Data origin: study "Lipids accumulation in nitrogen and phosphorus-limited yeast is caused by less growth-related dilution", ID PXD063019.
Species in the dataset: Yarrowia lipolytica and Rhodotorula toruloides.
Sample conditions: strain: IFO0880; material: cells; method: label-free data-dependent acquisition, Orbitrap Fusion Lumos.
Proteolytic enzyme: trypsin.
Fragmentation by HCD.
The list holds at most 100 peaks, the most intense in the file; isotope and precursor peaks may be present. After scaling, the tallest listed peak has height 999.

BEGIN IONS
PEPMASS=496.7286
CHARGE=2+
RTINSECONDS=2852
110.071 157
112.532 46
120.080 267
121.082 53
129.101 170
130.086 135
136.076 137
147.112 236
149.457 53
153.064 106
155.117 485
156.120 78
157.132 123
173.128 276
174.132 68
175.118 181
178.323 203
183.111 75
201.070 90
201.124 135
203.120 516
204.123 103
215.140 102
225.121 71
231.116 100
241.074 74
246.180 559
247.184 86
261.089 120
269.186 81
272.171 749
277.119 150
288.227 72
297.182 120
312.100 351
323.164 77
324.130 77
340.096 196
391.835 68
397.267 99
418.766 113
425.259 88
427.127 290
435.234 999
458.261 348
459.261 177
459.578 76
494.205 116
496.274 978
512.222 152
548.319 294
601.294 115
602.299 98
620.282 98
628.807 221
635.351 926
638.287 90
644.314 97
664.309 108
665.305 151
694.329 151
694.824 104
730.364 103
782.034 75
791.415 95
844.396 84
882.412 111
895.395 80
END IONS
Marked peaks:
175.12 y1 +R
272.17 y2 +P
435.23 y3 +Y
548.32 y4 +L
635.35 y5 +S
340.10 b2-H2O
427.13 b3-H2O
136.08 Y immonium
Rank 1: EC(+125.05)SLYPR (98%)
Modifications: N-ethylmaleimide on C2 | Error: -0.7 ppm | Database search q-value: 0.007 | Measured neutral mass: 991.443 Da